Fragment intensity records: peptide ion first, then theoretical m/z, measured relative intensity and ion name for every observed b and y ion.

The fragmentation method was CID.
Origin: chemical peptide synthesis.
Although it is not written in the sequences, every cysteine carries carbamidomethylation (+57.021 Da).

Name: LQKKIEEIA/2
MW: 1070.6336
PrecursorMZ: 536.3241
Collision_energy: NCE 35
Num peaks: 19
203.139 90 y2+
242.150 210 b2+
332.182 30 y3+
351.705 20 y6++
370.245 40 b3+
415.753 20 y7++
435.258 140 b7++
461.224 50 y4+
479.782 100 y8++
491.800 999 b8++
498.340 70 b4+
574.308 20 y5+
611.424 100 b5+
702.403 130 y6+
740.466 140 b6+
830.498 400 y7+
869.509 250 b7+
958.557 20 y8+
982.593 10 b8+

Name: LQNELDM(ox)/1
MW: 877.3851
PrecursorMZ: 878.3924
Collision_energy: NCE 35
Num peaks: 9
281.080 70 y2+
356.193 40 b3+
394.164 130 y3+
485.235 290 b4+
523.207 60 y4+
598.320 480 b5+
637.250 569 y5+
713.346 999 b6+
765.308 30 y6+

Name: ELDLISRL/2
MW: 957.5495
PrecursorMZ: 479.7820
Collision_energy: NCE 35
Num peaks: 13
243.134 40 b2+
288.203 80 y2+
358.161 40 b3+
358.719 10 y6++
375.235 999 y3+
414.235 140 b7++
415.261 60 y7++
471.245 160 b4+
488.319 519 y4+
584.329 90 b5+
601.403 50 y5+
716.430 150 y6+
827.462 70 b7+

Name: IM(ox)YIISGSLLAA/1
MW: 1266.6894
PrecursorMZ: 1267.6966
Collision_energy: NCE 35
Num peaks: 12
537.274 30 b4+
618.346 10 y7+
650.358 30 b5+
731.430 20 y8+
737.390 10 b6+
794.412 30 b7+
844.514 10 y9+
881.444 70 b8+
994.528 310 b9+
1007.577 20 y10+
1107.612 699 b10+
1178.649 999 b11+

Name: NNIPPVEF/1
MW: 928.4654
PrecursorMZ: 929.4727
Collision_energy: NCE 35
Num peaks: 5
491.250 10 y4+
588.303 999 y5+
635.351 50 b6+
701.387 60 y6+
764.394 230 b7+

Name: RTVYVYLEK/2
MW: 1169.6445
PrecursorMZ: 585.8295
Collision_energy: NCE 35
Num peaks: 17
258.156 360 b2+
276.155 200 y2+
310.182 10 b5++
357.224 30 b3+
389.239 190 y3+
391.713 40 b6++
448.255 20 b7++
520.288 130 b4+
552.303 240 y4+
619.356 729 b5+
651.371 60 y5+
782.420 979 b6+
814.435 50 y6+
895.504 999 b7+
913.503 30 y7+
1014.551 90 y8+
1024.546 979 b8+

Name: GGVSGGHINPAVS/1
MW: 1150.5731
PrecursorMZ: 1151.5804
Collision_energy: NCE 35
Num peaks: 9
552.253 50 b7+
665.337 200 b8+
737.394 20 y7+
779.379 400 b9+
851.437 20 y9+
876.432 20 b10+
938.469 30 y10+
947.469 120 b11+
1046.538 999 b12+

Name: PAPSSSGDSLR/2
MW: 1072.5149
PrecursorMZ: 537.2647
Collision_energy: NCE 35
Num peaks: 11
169.097 40 b2+
375.235 30 y3+
453.220 999 y9++
488.738 50 y10++
547.283 20 y5+
634.315 20 y6+
699.294 20 b8+
721.348 30 y7+
808.380 20 y8+
905.432 330 y9+
976.469 10 y10+

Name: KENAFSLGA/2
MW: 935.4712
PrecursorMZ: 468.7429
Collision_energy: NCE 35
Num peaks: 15
147.076 270 y2+
258.145 42 b2+
260.160 166 y3+
347.193 562 y4+
372.188 83 b3+
395.708 83 b7++
424.219 500 b8++
443.225 312 b4+
494.261 312 y5+
565.298 62 y6+
590.293 812 b5+
677.325 291 b6+
679.341 42 y7+
790.409 999 b7+
847.431 187 b8+

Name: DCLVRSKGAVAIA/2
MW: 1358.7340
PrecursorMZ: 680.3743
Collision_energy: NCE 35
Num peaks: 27
274.176 10 y3+
276.065 160 b2+
373.245 20 y4+
389.149 160 b3+
436.769 10 y9++
444.282 20 y5+
486.303 30 y10++
488.217 60 b4+
494.256 50 b9++
501.303 10 y6+
542.846 40 y11++
543.790 200 b10++
579.308 260 b11++
622.861 380 y12++
629.398 20 y7+
635.850 999 b12++
644.318 230 b5+
716.430 20 y8+
731.350 70 b6+
859.445 240 b7+
872.531 50 y9+
916.467 110 b8+
971.600 40 y10+
987.504 120 b9+
1084.684 10 y11+
1086.572 130 b10+
1157.609 50 b11+

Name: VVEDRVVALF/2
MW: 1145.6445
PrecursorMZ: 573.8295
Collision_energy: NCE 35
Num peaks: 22
166.086 50 y1+
199.144 30 b2+
279.170 150 y2+
300.161 40 b5++
328.187 10 b3+
350.207 140 y3+
399.229 20 b7++
434.748 180 b8++
443.214 30 b4+
449.276 90 y4+
474.761 30 y8++
491.290 999 b9++
524.295 50 y9++
548.344 50 y5+
599.315 30 b5+
698.383 120 b6+
704.445 10 y6+
797.452 559 b7+
819.472 30 y7+
868.489 450 b8+
948.515 170 y8+
981.573 420 b9+